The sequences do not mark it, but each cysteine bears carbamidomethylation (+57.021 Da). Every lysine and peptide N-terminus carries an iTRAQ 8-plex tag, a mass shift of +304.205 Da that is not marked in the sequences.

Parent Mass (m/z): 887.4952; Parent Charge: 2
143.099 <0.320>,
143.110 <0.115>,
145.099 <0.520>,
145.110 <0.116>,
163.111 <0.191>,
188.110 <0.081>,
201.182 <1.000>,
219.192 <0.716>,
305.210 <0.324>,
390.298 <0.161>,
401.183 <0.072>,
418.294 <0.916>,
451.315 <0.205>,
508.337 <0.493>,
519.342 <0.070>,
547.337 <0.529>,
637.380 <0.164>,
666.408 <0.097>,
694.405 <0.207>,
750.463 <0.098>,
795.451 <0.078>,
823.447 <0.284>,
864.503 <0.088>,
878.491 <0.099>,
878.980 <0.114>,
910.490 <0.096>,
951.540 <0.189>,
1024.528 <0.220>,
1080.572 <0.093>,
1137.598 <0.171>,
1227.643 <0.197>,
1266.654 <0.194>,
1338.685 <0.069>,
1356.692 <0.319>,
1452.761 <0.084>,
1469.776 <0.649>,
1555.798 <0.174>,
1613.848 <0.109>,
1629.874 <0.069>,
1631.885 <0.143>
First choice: IEFESNLEGK, probability 0.99
Modified residues: only the fixed ones
Monoisotopic mass: 1772.9770 Da
Explained intensity: 56%
Backbone bonds with an ion: 9 of 9
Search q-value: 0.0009
Protein: Laminin subunit alpha (C7M84_002668, A0A423TQC0)
Taxon: Penaeus vannamei
Neutral mass: 1772.976 Da
Order not shown by the fragments: none
Annotated peaks: 418.294 -> b1; 547.337 -> b2; 508.337 -> y2; 305.210 -> tag ion; 1356.692 -> y9; 823.447 -> b4; 1024.528 -> b6; 694.405 -> b3; 451.315 -> y1; 1227.643 -> y8; 1266.654 -> b8; 951.540 -> y6; 1137.598 -> b7; 637.380 -> y3; 390.298 -> a1; 878.980 -> prec-NH3^2; 878.491 -> prec-H2O^2; 750.463 -> y4; 666.408 -> a3; 910.490 -> b5; 1080.572 -> y7; 864.503 -> y5; 795.451 -> a4; 519.342 -> a2; 1338.685 -> y9-H2O

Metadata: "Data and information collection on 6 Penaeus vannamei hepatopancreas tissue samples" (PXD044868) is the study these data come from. This sample is of Penaeus vannamei origin. Recorded for this sample: material: hepatopancreas; treatment: white spot syndrome virus infection; time: 12 h post infection. The enzyme used for digestion was trypsin. The experiment used Q Exactive HF as its mass spectrometer.